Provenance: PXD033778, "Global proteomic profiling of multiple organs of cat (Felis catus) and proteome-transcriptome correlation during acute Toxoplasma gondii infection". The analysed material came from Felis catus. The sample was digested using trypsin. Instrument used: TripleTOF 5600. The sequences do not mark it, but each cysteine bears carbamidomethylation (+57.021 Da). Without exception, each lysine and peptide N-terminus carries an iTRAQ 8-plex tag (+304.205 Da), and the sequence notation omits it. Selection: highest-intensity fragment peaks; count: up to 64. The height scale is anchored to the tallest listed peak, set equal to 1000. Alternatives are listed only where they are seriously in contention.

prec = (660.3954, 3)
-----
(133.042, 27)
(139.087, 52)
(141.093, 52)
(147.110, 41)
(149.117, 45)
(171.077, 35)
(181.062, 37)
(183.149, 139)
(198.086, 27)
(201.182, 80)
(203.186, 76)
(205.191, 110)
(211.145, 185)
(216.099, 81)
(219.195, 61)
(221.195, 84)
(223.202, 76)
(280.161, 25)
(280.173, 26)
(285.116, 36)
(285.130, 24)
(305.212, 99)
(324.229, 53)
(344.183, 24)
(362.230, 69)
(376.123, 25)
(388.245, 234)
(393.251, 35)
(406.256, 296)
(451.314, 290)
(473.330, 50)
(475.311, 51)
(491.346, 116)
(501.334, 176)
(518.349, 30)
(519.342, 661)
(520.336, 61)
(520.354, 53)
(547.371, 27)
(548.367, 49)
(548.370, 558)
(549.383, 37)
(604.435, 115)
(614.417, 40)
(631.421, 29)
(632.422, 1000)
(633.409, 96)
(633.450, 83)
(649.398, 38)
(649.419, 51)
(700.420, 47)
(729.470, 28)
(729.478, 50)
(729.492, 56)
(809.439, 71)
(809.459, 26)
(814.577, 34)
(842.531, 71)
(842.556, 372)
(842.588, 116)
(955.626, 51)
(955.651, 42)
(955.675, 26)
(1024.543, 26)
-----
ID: TIIPLISQCTPK
Match confidence: 99%
Modified residues: only the fixed ones
Elemental formula: C75[13C]14H155N21[15N]2O24S
Theoretical neutral mass: 1978.1746 Da
Intensity explained: 65%
Taxon: Felis catus
Stretches of unproven order: S7-Q8
Ions assigned:
-----
(133.042, 27) (imm(C(cam)))
(139.087, 52) (n/a)
(141.093, 52) (n/a)
(147.110, 41) (n/a)
(149.117, 45) (n/a)
(171.077, 35) (n/a)
(181.062, 37) (n/a)
(183.149, 139) (internal-IP-CO)
(198.086, 27) (internal-SQ-H2O)
(201.182, 80) (n/a)
(203.186, 76) (n/a)
(205.191, 110) (n/a)
(211.145, 185) (internal-IP)
(216.099, 81) (internal-SQ)
(219.195, 61) (n/a)
(221.195, 84) (n/a)
(223.202, 76) (n/a)
(280.161, 25) (n/a)
(280.173, 26) (n/a)
(285.116, 36) (n/a)
(285.130, 24) (n/a)
(305.212, 99) (tag ion)
(324.229, 53) (internal-IIP)
(344.183, 24) (n/a)
(362.230, 69) (n/a)
(376.123, 25) (n/a)
(388.245, 234) (n/a)
(393.251, 35) (n/a)
(406.256, 296) (b1)
(451.314, 290) (y1)
(473.330, 50) (n/a)
(475.311, 51) (n/a)
(491.346, 116) (a2)
(501.334, 176) (b2-H2O)
(518.349, 30) (n/a)
(519.342, 661) (b2)
(520.336, 61) (n/a)
(520.354, 53) (n/a)
(547.371, 27) (n/a)
(548.367, 49) (n/a)
(548.370, 558) (y2)
(549.383, 37) (n/a)
(604.435, 115) (a3)
(614.417, 40) (b3-H2O)
(631.421, 29) (n/a)
(632.422, 1000) (b3)
(633.409, 96) (n/a)
(633.450, 83) (n/a)
(649.398, 38) (n/a)
(649.419, 51) (y3)
(700.420, 47) (n/a)
(729.470, 28) (n/a)
(729.478, 50) (b4)
(729.492, 56) (n/a)
(809.439, 71) (n/a)
(809.459, 26) (y4)
(814.577, 34) (n/a)
(842.531, 71) (n/a)
(842.556, 372) (b5)
(842.588, 116) (n/a)
(955.626, 51) (n/a)
(955.651, 42) (b6)
(955.675, 26) (n/a)
(1024.543, 26) (y6)
-----